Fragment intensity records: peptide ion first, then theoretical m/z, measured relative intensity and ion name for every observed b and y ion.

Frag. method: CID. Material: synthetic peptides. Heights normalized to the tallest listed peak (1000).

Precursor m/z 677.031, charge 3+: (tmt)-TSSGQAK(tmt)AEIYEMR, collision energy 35
862.467	1000 b12^2
659.872	410 b9^2
306.159	250 y2
716.414	230 b10^2
797.946	220 b11^2
927.987	180 b13^2
595.351	110 b8^2
849.938	90 y13^2
559.832	80 b7^2
711.349	80 y5
670.366	70 y9^2
634.847	60 y8^2
598.265	40 y4
806.422	40 y12^2
911.429	40 y7
505.282	30 b3
690.362	30 b5
761.399	30 b6
762.906	30 y11^2
840.392	30 y6
331.218	20 b1
418.250	20 b2
562.303	20 b4
435.202	10 y3
734.395	10 y10^2

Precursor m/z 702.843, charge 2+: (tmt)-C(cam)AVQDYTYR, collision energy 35
803.392	1000 b5
602.293	970 y4
560.306	160 b3
390.201	120 b1
461.238	120 b2
688.365	120 b4
1015.484	120 y8
1067.503	100 b7
966.455	90 b6
845.379	80 y6
944.447	80 y7
1230.566	50 b8
717.320	40 y5
338.182	20 y2
439.230	20 y3
472.727	10 y7^2

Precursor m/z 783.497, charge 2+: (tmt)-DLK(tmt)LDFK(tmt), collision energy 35
611.402	1000 y6^2
523.344	930 y2
1043.650	930 b5
751.455	410 y4
522.329	200 b5^2
376.276	140 y1
345.197	130 b1
815.539	110 b3
1221.797	100 y6
638.371	90 y3
928.623	70 b4
1190.719	60 b6
1108.713	50 y5
554.860	40 y5^2
458.281	30 b2
595.863	20 b6^2
464.815	10 b4^2

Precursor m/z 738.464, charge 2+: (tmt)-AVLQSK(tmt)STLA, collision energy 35
693.940	1000 b9^2
637.398	910 b8^2
586.874	280 b7^2
1076.651	280 y8
543.358	260 b6^2
400.276	220 b2
835.509	210 y6
963.567	190 y7
301.207	180 b1
513.360	180 b3
641.418	160 b4
1175.720	150 y9
728.450	90 b5
748.477	60 y5
588.363	30 y9^2

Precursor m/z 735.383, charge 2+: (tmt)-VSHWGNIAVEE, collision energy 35
547.801	1000 b8^2
597.335	820 b9^2
661.856	790 b10^2
512.282	430 b7^2
455.740	180 b6^2
1023.557	130 b7
553.330	100 b3
1094.594	70 b8
1193.663	50 b9
910.473	40 b6
447.209	30 y4
917.436	30 y8
277.103	20 y2
398.719	20 b5^2
796.430	20 b5
329.239	10 b1
560.293	10 y5
739.409	10 b4

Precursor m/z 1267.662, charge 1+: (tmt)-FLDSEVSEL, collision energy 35
821.424	1000 b5
920.493	980 b6
1136.567	980 b8
605.350	880 b3
1007.525	390 b7
692.382	170 b4
490.323	100 b2
377.239	50 b1

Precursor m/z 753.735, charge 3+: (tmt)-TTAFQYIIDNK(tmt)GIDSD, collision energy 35
877.498	1000 b11^2
962.551	461 b13^2
878.951	231 y13^2
1020.064	215 b14^2
741.388	169 y11^2
506.209	138 y5
906.009	108 b12^2
941.493	108 b6
650.371	92 b4
659.856	77 y10^2
778.430	77 b5
863.467	77 y6
1054.577	62 b7
489.259	46 y7^2
546.772	46 y8^2
603.314	46 y9^2
1092.537	46 y8
336.104	31 y3
964.994	31 y15^2
1205.621	31 y9
449.188	15 y4
503.303	15 b3
914.470	15 y14^2
977.510	15 y7

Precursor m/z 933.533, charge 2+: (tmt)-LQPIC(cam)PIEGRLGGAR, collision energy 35
1180.660	1000 b8
686.406	849 y7
471.313	697 b2
1395.753	455 y13
846.477	364 b14^2
343.254	333 b1
841.480	333 b5
698.380	273 y13^2
762.409	242 y14^2
1025.585	242 y10
681.450	212 b4
810.958	182 b13^2
1691.946	182 b14
753.937	151 b11^2
360.199	121 y4
473.283	121 y5
697.395	121 b10^2
1051.617	121 b7
1185.616	121 y11
1393.782	121 b10
1506.866	121 b11
1523.811	121 y14
629.384	61 y6
568.366	30 b3
1237.681	30 b9

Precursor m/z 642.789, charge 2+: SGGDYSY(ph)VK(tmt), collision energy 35
805.406	1000 y4
475.344	920 y2
376.276	690 y1
718.374	540 y3
484.738	410 y5^2
480.173	320 b5
909.303	240 b8
968.469	210 y5
810.234	200 b7
317.109	140 b4
567.205	140 b6
570.762	110 y7^2
599.273	70 y8^2
542.252	60 y6^2
403.207	40 y4^2
202.082	20 b3